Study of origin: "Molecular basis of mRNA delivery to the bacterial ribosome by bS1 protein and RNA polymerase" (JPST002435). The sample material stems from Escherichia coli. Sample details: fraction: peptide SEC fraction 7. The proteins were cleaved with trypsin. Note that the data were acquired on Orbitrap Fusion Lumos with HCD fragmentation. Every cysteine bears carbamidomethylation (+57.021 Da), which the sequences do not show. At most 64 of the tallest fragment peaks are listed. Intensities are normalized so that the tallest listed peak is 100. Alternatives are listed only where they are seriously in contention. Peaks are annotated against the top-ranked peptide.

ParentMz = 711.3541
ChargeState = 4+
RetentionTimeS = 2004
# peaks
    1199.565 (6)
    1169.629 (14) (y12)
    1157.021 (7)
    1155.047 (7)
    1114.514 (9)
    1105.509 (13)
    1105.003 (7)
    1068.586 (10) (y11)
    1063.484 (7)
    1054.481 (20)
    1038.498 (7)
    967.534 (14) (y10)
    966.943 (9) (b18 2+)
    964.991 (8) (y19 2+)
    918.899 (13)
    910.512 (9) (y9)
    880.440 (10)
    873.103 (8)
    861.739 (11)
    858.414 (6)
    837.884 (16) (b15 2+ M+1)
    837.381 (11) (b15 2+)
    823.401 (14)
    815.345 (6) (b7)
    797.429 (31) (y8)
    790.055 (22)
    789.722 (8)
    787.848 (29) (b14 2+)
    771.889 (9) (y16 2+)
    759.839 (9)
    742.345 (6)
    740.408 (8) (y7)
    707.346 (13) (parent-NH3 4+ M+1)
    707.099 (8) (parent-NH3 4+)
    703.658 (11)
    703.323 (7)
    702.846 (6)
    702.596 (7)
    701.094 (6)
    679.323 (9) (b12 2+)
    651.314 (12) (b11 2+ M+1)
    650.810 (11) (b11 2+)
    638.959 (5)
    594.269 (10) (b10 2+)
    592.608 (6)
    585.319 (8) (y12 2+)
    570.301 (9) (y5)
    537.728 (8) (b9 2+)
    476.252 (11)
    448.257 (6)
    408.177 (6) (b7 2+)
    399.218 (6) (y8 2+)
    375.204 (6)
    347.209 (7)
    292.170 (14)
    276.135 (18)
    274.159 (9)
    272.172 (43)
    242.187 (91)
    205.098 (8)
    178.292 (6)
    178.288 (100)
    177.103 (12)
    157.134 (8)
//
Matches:
#1 PEANHEHVCLLGCGVTTGIGAVHNTAK, probability 99%
Modified residues: only the fixed ones | Intensity explained: 32% | Source protein: S-(hydroxymethyl)glutathione dehydrogenase (frmA, Q8X5J4) | Taxon: Escherichia coli